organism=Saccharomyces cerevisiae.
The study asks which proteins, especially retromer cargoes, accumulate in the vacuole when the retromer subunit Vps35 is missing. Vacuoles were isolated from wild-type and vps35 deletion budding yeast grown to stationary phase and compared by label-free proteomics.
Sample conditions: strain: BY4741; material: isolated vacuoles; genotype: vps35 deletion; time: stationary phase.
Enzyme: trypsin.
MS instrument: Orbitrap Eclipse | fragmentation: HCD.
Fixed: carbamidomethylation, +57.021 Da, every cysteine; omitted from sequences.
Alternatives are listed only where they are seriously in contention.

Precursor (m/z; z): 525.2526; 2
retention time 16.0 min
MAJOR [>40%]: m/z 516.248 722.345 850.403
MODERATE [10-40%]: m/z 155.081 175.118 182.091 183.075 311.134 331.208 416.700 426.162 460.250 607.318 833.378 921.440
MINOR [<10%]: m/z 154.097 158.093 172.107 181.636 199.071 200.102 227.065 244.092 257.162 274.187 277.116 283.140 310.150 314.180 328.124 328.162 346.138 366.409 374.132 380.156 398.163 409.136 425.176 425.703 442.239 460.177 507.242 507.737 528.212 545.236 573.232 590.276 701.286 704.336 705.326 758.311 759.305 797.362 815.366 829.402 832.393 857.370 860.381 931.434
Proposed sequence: QAQDFEGVR, probability 99%
Mods: none
Precursor mass error: -3.0 ppm
Matched intensity: 87%
Backbone bonds with an ion: 8 of 8
Organism: Saccharomyces cerevisiae
Precursor neutral mass: 1048.491 Da
Marked peaks:
m/z 158.093: y1-NH3
m/z 172.107: a2
m/z 175.118: y1
m/z 182.091: b2-H2O
m/z 183.075: b2-NH3
m/z 200.102: b2
m/z 244.092: int QD
m/z 257.162: y2-NH3
m/z 274.187: y2
m/z 277.116: int FE
m/z 310.150: b3-H2O
m/z 311.134: b3-NH3
m/z 314.180: y3-NH3
m/z 328.162: b3
m/z 331.208: y3
m/z 416.700: y7-H2O^2
m/z 425.176: b4-H2O
m/z 425.703: y7^2
m/z 426.162: b4-NH3
m/z 442.239: y4-H2O
m/z 460.250: y4
m/z 516.248: precursor-H2O^2
m/z 573.232: b5-NH3
m/z 607.318: y5
m/z 701.286: b6-H2O
m/z 704.336: y6-H2O
m/z 722.345: y6
m/z 758.311: b7-H2O
m/z 832.393: y7-H2O
m/z 833.378: y7-NH3
m/z 850.403: y7
m/z 857.370: b8-H2O
m/z 921.440: y8